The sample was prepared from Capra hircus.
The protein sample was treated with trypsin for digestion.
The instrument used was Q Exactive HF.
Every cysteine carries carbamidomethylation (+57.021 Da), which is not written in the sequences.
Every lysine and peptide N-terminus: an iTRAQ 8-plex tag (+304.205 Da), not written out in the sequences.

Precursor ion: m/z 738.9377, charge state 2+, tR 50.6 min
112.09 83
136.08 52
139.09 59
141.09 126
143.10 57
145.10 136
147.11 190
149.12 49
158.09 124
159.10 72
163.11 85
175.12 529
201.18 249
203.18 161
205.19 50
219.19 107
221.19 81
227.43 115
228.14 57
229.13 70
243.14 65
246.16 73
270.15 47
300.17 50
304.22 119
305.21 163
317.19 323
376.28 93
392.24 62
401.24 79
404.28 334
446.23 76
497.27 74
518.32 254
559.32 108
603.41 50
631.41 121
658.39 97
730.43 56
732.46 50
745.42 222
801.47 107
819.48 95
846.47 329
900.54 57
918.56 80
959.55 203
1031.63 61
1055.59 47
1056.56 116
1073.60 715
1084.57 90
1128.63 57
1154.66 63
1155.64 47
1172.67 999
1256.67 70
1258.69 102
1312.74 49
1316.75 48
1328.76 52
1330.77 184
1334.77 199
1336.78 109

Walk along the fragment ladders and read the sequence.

Precursor at m/z 738.9377 and 2+, hence neutral mass 1475.861 Da.

y ladder as read from the C-terminus, with water plus a proton (19.018) as the base:
y1 175.12: +156.10 = R
y2 246.16: +71.04 = A
y3 317.19: +71.03 = A
y4 446.23: +129.04 = E
y5 559.32: +113.09 = L/I
y6 658.39: +99.07 = V
y7 745.42: +87.03 = S
y8 846.47: +101.05 = T
y9 959.55: +113.08 = L/I
y10 1073.60: +114.05 = N
Mass difference, last y ion to MH+: 403.27 = V with the terminal +304.21

b series, reading in from the N-terminus, initial value a proton (1.007):
b1 404.28: +403.27 = V with the terminal +304.21
b2 518.32: +114.04 = N
b3 631.41: +113.09 = L/I
b4 732.46: +101.05 = T
b5 819.48: +87.02 = S
b6 918.56: +99.08 = V
b7 1031.63: +113.07 = L/I

VNLTSVLEAAR matches; calculated mass 1475.861 Da. These steps cannot tell L from I.

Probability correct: 99%
Annotation: y10 (1073.60), y1 (175.12), b1 (404.28), y8 (846.47), y3 (317.19), b2 (518.32), y7 (745.42), y9 (959.55), y1-NH3 (158.09), b3 (631.41), y10-NH3 (1056.56), y5 (559.32), b5-H2O (801.47), y6 (658.39), b5 (819.48), a1 (376.28), imm R-NH3 (112.09), b6 (918.56), int(LTSV) (401.24), y4 (446.23), y2 (246.16), y2-NH3 (229.13), int(LE) (243.14), b7 (1031.63), int(NL) (228.14), b6-H2O (900.54), p-NH3++ (730.43), b4 (732.46), y3-NH3 (300.17), a3 (603.41), y10-H2O (1055.59)